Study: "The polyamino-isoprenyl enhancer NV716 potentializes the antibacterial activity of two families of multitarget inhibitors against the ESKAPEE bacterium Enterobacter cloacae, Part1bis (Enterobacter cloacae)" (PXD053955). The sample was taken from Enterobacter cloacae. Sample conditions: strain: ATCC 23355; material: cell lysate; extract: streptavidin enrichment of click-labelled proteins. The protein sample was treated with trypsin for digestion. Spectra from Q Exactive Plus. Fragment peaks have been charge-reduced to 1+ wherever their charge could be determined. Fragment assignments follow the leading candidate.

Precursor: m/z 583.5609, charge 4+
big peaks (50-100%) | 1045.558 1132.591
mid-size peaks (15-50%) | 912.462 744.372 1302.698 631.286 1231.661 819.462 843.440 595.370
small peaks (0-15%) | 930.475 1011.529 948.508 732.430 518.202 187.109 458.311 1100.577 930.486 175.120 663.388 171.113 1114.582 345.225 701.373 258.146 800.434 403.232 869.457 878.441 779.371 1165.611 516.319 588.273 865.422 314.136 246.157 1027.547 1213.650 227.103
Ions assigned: 1045.558 y(9); 1132.591 y(10); 912.462 b(8)-H2O; 744.372 b(6); 1302.698 y(12); 631.286 b(5); 1231.661 y(11); 819.462 y(7); 843.440 b(7); 595.370 y(5); 930.475 b(8); 1011.529 b(9)-H2O; 948.508 y(8); 732.430 y(6); 518.202 b(4); 187.109 VS internal; 458.311 y(4); 1100.577 b(10); 930.486 y(8)-H2O; 175.120 y(1); 171.113 VA internal; 1114.582 y(10)-H2O; 345.225 y(3); 258.146 SVA internal; 314.136 SPE internal; 246.157 y(2); 1027.547 y(9)-H2O; 1213.650 y(11)-H2O; 227.103 PE internal
Match: (carb)-SYSHLLVSVAVSPESHHLVAR (fair)
Neutral mass: 2330.214 Da